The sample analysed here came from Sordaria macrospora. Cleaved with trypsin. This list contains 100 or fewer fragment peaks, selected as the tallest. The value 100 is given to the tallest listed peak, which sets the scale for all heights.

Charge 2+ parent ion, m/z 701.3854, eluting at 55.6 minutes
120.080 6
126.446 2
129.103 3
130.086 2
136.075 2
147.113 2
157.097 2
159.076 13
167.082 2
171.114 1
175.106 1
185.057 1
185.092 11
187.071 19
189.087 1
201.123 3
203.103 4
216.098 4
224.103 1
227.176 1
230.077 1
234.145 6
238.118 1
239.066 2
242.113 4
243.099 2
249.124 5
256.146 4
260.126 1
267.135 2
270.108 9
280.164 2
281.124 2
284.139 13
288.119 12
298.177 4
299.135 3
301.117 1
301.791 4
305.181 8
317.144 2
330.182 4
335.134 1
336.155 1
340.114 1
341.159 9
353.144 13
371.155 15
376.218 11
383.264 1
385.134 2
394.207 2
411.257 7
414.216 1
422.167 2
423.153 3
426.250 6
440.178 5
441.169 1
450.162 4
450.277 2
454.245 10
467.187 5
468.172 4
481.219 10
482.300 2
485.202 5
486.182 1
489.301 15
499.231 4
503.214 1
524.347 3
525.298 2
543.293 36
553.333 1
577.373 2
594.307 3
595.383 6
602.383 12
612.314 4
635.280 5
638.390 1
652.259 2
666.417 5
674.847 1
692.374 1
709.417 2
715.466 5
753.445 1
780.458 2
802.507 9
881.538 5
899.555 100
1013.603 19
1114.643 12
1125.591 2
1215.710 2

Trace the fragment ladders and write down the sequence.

The uncharged mass of the precursor at m/z 701.3854 (2+) is 1400.756 Da.

y series, read from the C-terminus, starting from water plus a proton (19.018):
y1 147.113: +128.095 = K
y2 234.145: +87.032 = S
y3 305.181: +71.036 = A
y4 376.218: +71.037 = A
y5 489.301: +113.083 = L/I
y6 602.383: +113.082 = L/I
y7 715.466: +113.083 = L/I
y8 802.507: +87.041 = S
y9 899.555: +97.048 = P
y10 1013.603: +114.048 = N
y11 1114.643: +101.040 = T
Final y -> MH+: 287.12 = a gap consistent with T + W

The b ions, taken from the N-terminus, build up from a proton (1.007):
b? 187.071: +186.064 = a gap consistent with W, or A + D, or E + G
b? 288.119: +101.048 = T
b? 503.214: +215.095 = a gap consistent with N + T, or Q + S

So far the sequence reads {186.064}TTNPSLLLAASK, with masses in place of the unread parts. Leu and Ile weigh the same, so both are written L.

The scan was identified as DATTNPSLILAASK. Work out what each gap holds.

186.064 Da is DA, whose residues add up to 186.064.
Peptide mass: 1400.751 Da (calculated).

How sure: very strong
Peak assignments:
- y9+, 899.555
- y10+, 1013.603
- b2+, 187.071
- y5+, 489.301
- b4-H2O+, 371.155
- a2+, 159.076
- y11+, 1114.643
- y6+, 602.383
- b3+, 288.119
- y4+, 376.218
- int. PS, 185.092
- b3-H2O+, 270.108
- y8+, 802.507
- y3+, 305.181
- int. PSLI, 411.257
- int. PSLILA, 595.383
- y2+, 234.145
- y9-H2O+, 881.538
- y7+, 715.466
- b5-H2O+, 485.202
- int. TN, 216.098
- int. PSL, 298.177
- int. TT, 203.103
- int. NPS, 299.135
- int. SL, 201.123
- y1-H2O+, 129.103
- int. PSLIL, 524.347
- int. NPS-H2O, 281.124
- int. PS-H2O, 167.082
- int. TTN, 317.144
- int. PSL-H2O, 280.164
- y1-NH3+, 130.086
- y9++, 450.277
- int. PS-CO, 157.097
- y1+, 147.113
- p-H2O++, 692.374
- b5+, 503.214
- b5-NH3+, 486.182
- int. TT-CO, 175.106
- int. LI, 227.176
- a3+, 260.126